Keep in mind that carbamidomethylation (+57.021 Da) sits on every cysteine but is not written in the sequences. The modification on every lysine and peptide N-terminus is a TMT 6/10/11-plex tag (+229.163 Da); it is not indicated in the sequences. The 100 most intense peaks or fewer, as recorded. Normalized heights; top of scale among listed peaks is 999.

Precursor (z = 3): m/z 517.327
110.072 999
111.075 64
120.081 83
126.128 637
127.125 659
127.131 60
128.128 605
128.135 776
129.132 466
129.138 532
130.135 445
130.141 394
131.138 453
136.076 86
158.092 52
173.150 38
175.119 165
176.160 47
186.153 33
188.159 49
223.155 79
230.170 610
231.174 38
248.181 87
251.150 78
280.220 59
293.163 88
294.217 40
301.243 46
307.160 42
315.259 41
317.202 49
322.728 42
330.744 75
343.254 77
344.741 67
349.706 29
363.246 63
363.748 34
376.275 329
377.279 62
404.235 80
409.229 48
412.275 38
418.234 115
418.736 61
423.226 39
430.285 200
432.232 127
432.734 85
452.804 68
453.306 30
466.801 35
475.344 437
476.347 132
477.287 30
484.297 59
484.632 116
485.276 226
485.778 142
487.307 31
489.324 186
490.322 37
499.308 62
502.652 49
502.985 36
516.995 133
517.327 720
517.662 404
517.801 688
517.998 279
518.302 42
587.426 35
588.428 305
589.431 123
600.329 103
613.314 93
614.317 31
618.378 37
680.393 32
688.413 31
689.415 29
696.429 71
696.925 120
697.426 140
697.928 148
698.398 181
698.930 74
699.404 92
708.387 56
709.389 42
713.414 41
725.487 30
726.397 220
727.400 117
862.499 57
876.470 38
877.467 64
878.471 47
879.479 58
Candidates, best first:
1) KTPFQNK - 0.90
Bond coverage: 4 of 6
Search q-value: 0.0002
Species: Mus musculus
Observed mass: 1548.959 Da
Order not shown by the fragments: P3-F4, Q5-N6
Ions assigned:
mz,ion
120.081,F immonium
126.128,tag reporter
127.125,tag reporter
127.131,tag reporter
128.128,tag reporter
128.135,tag reporter
129.132,tag reporter
129.138,tag reporter
130.135,tag reporter
130.141,tag reporter
131.138,tag reporter
230.170,whole tag
231.174,whole tag M+1
294.217,b1++
344.741,b2++
376.275,y1
377.279,y1 M+1
466.801,b4++
517.327,precursor+++
517.662,precursor+++ M+1
517.998,precursor+++ M+2
587.426,b1
618.378,y3
862.499,y5

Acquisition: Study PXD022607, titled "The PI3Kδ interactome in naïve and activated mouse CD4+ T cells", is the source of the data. In terms of species, the sample is from Mus musculus. Protein digestion was performed with trypsin. Which instrument and fragmentation? Q Exactive Plus and HCD.